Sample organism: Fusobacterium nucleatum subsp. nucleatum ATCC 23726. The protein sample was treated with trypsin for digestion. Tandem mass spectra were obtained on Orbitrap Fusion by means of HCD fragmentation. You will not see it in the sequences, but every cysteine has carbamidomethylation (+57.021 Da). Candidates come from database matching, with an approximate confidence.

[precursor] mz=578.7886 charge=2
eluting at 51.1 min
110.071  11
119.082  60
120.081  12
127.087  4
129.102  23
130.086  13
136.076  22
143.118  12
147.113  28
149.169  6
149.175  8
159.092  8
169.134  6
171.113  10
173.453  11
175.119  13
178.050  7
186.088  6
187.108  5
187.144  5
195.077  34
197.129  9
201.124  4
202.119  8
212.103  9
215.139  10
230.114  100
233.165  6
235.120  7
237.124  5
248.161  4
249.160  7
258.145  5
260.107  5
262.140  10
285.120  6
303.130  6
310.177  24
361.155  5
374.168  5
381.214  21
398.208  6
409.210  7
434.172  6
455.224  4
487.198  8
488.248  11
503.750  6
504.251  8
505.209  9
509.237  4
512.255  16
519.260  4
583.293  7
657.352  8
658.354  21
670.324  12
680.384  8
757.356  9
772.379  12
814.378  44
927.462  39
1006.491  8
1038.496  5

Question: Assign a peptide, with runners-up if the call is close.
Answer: TQIGSSAMAYK (very strong, 99%)

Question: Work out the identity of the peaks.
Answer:
129.102: y1-H2O
130.086: y1-NH3
136.076: imm Y
143.118: internal-IG-CO
147.113: y1
171.113: internal-IG
202.119: a2
212.103: b2-H2O
230.114: b2
258.145: internal-IGS
303.130: internal-GSSA
310.177: y2
361.155: internal-SAMA
381.214: y3
512.255: y4
519.260: y10-H2O^2+
583.293: y5
670.324: y6
757.356: y7
814.378: y8
927.462: y9
1038.496: y10-NH3

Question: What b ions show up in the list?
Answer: b2.